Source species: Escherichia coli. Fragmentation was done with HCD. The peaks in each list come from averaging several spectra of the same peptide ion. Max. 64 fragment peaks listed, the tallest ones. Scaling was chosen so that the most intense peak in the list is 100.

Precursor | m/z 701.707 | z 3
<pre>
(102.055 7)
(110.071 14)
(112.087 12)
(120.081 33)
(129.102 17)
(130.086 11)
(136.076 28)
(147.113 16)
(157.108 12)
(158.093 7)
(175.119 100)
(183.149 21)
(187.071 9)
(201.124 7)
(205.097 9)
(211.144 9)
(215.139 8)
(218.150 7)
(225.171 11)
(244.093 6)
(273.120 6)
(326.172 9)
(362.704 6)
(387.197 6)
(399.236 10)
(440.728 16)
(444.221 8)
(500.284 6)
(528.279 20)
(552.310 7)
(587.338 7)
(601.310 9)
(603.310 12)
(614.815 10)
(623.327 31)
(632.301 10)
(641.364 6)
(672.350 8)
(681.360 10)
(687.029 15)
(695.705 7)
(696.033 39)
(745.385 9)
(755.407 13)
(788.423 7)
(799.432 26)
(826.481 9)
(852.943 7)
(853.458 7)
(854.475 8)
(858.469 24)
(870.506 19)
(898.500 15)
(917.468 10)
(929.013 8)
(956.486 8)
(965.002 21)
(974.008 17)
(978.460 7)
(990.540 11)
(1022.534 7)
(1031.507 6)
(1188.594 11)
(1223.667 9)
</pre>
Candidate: RIEELTGVPIDIISTGPDR, carrying a sodium ion in place of a proton (+21.982 Da) at an undetermined site
Probability correct: 99%
Close rivals: none found
From protein: Adenylosuccinate synthetase (purA, P0A7D4); Protein positions: 402-420; Species: Escherichia coli
Ion assignments:
<pre>
(102.055 7) <E immonium>
(110.071 14) <unknown>
(112.087 12) <R-NH3 immonium>
(120.081 33) <unknown>
(129.102 17) <unknown>
(130.086 11) <unknown>
(136.076 28) <unknown>
(147.113 16) <unknown>
(157.108 12) <y1-H2O>
(158.093 7) <y1-NH3>
(175.119 100) <y1>
(183.149 21) <internal PI-CO>
(187.071 9) <unknown>
(201.124 7) <internal IS>
(205.097 9) <unknown>
(211.144 9) <internal PI>
(215.139 8) <internal LT>
(218.150 7) <unknown>
(225.171 11) <unknown>
(244.093 6) <unknown>
(273.120 6) <y2-NH3>
(326.172 9) <unknown>
(362.704 6) <b6-H2O++>
(387.197 6) <y3>
(399.236 10) <b3>
(440.728 16) <unknown>
(444.221 8) <y4>
(500.284 6) <a4>
(528.279 20) <b4>
(552.310 7) <unknown>
(587.338 7) <unknown>
(601.310 9) <unknown>
(603.310 12) <y11++>
(614.815 10) <b11-NH3++>
(623.327 31) <b11++>
(632.301 10) <y6>
(641.364 6) <b5>
(672.350 8) <y13-H2O++>
(681.360 10) <y13++>
(687.029 15) <unknown>
(695.705 7) <precursor-H2O+++>
(696.033 39) <precursor-NH3+++>
(745.385 9) <y7>
(755.407 13) <unknown>
(788.423 7) <y15++>
(799.432 26) <b7>
(826.481 9) <unknown>
(852.943 7) <y16++>
(853.458 7) <y16++ M+1>
(854.475 8) <unknown>
(858.469 24) <y8>
(870.506 19) <a8>
(898.500 15) <b8>
(917.468 10) <y17++>
(929.013 8) <unknown>
(956.486 8) <b18-NH3++>
(965.002 21) <b18++>
(974.008 17) <y18++>
(978.460 7) <y9-NH3>
(990.540 11) <unknown>
(1022.534 7) <unknown>
(1031.507 6) <unknown>
(1188.594 11) <y11-NH3>
(1223.667 9) <unknown>
</pre>